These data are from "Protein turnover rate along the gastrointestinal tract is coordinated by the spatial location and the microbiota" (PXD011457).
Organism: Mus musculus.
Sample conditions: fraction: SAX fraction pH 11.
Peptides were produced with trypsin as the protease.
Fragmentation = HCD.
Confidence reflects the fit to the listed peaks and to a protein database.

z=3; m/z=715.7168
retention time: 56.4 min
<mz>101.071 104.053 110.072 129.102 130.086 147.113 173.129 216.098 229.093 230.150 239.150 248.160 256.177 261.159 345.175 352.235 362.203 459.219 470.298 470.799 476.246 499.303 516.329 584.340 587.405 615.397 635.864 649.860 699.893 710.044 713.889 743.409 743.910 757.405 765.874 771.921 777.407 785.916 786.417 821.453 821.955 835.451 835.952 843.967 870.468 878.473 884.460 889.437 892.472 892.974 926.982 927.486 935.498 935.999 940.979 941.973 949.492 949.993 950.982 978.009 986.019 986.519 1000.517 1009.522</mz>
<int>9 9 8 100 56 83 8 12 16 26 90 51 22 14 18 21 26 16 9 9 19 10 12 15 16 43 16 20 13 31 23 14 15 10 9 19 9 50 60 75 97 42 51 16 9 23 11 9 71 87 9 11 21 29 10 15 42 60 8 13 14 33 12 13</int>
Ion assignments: 147.113 = y1 +K | 248.160 = y2 +T | 362.203 = y3 +N | 476.246 = y4 +N | 765.874 = y14 2+ | 256.177 = b2 +VR | 516.329 = b4 +IF | 615.397 = b5 +V | 470.298 = b8 2+ +PAR | 584.340 = b10 2+ +NN | 649.860 = b11 2+ +M | 713.889 = b12 2+ +Q | 757.405 = b13 2+ +S | 785.916 = b14 2+ +G | 835.451 = b15 2+ +V | 892.472 = b16 2+ +N | 949.492 = b17 2+ +N | 129.102 = y1-H2O | 130.086 = y1-NH3 | 230.150 = y2-H2O | 345.175 = y3-NH3 | 459.219 = y4-NH3 | 239.150 = b2-NH3 | 352.235 = b3-NH3 | 499.303 = b4-NH3 | 777.407 = b14-NH3 2+ | 940.979 = b17-NH3 2+ | 587.405 = a5 | 710.044 = prec-NH3 3+ | 216.098 = internal QS | 229.093 = internal NN | 261.159 = internal IF | 101.071 = imm Q | 104.053 = imm M | 470.799 = b8 2+ iso1 | 786.417 = b14 2+ iso1 | 835.952 = b15 2+ iso1 | 892.974 = b16 2+ iso1 | 949.993 = b17 2+ iso1
Suggested sequence: VRIFVPARNNMQSGVNNTK (prob. 0.99)
Modifications: none; Molecular formula: C91H153N31O27S; Monoisotopic mass: 2144.1273 Da; Precursor mass error: +0.6 ppm; Backbone bonds with an ion: 13 of 18; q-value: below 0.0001; Precursor neutral mass: 2144.129 Da